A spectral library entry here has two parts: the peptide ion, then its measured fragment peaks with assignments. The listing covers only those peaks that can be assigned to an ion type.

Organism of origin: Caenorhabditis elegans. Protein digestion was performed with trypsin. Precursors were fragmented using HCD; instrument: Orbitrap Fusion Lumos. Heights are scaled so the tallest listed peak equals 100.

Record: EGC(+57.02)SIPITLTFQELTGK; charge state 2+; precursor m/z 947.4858
133.0432|9 imm C(cam)
169.0612|7 b2-18
294.1815|6 internal PIT-18
305.1844|8 y3
312.1937|12 internal PIT
329.0932|22 b3-18
347.1034|14 b3
377.1848|4 internal TFQ
416.1254|24 b4-18
418.2687|5 y4
425.2756|5 internal IPIT
434.1354|8 b4
506.2242|4 internal TFQE
526.3243|7 internal PITLT
529.2131|6 b5-18
547.3121|9 y5
674.3844|4 y12^2+
675.3696|10 y6
739.3416|6 b7-18
822.4379|12 y7
923.4872|15 y8
1036.5762|8 y9
1137.6163|18 y10
1250.7036|5 y11
1251.7081|5 y11 iso1
1329.7446|6 y12-18
1330.7434|9 y12-17
1347.7545|86 y12
1348.7596|100 y12 iso1
Match probability: 99%

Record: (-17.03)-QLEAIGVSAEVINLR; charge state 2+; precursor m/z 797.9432
171.1134|1 internal IG
175.1190|3 y1
197.1283|3 a2
201.0867|10 internal EA
225.1230|7 b2
242.1490|3 internal AIG
288.2028|3 y2
326.1723|3 a3
354.1664|40 b3
397.2102|3 a4
402.2462|6 y3
407.1940|4 b4-18
425.2039|45 b4
510.2940|7 a5
515.3311|6 y4
520.2812|3 b5-18
538.2894|10 b5
595.3097|18 b6
614.4001|8 y5
694.3809|2 b7
743.4409|9 y6
788.9448|2 p-18^2+
814.4788|13 y7
884.4856|1 y8-17
901.5112|61 y8
1000.5820|12 y9
1039.5978|3 y10-18
1057.6012|100 y10
1170.6876|8 y11
Match probability: 99%

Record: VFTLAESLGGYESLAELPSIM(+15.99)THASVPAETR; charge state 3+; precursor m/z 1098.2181
201.0875|10 internal AE
215.1401|9 internal TL
219.1498|19 a2
247.1444|22 b2
276.1675|21 y2
286.1771|12 internal TLA
314.1717|12 internal LAE
330.1829|32 b3-18
348.1943|24 b3
433.2454|9 internal FTLA
443.2664|10 b4-18
484.2500|7 y9^2+
514.2977|11 b5-18
532.3193|8 b5
573.3021|87 y5
655.3507|7 y6-17
672.3745|10 y6
724.8821|20 y14-64^2+
756.8824|29 y14^2+
757.3807|33 y14^2+ iso1
759.4024|26 y7
813.4081|12 y15^2+
830.4402|32 y8
913.4564|7 y17^2+
967.4973|24 y9
1013.5050|7 y19^2+
1068.5443|23 y10
1151.5828|21 y11-64
1215.5865|14 y11
1216.5939|17 y23^2+
1264.6445|14 y24-17^2+
1448.7502|100 y14-64
1512.7512|83 y14
1561.8344|10 y15-64
1562.8322|11 y15-64 iso1
1625.8058|14 y15
1754.8831|10 y16
Match probability: 99%